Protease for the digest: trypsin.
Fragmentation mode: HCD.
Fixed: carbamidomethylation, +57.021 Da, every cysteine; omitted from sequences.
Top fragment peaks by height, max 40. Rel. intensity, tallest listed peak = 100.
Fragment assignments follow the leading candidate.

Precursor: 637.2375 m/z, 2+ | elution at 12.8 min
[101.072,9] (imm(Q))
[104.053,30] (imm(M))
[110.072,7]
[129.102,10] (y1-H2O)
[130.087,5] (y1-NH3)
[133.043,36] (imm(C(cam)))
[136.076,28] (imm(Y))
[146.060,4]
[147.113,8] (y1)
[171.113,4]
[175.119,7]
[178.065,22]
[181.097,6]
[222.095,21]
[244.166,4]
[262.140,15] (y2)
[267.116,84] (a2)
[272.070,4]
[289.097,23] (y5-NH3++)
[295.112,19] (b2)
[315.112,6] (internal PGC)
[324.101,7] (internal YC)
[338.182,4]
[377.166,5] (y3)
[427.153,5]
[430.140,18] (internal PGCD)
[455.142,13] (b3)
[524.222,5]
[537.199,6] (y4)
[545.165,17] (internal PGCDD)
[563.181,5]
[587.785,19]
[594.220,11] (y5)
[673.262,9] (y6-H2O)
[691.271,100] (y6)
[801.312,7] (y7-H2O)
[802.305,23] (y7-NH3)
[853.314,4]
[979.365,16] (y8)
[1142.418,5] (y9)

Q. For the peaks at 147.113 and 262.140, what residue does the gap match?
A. Between the peaks lies a gap of 115.027, matching aspartate (D), for which the residue mass is 115.027.

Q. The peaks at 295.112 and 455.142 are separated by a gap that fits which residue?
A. The spacing of 160.030 matches cysteine (C) with carbamidomethylation, whose residue mass is 160.031.

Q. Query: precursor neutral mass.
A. The neutral mass is 1272.460 Da, from (m/z − 1.00728) × 2.

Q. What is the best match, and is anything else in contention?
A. MYCQPGCDDK (prob. 99%)

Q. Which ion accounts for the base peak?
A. The peak at m/z 691.271 comes from y6, that is, the last 6 residues (PGCDDK), charge 1+.

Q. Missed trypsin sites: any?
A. None present.

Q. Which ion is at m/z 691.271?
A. That's y6 at m/z 691.271, in other words the last 6 residues (PGCDDK), charge 1+.

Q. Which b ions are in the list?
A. b2 and b3.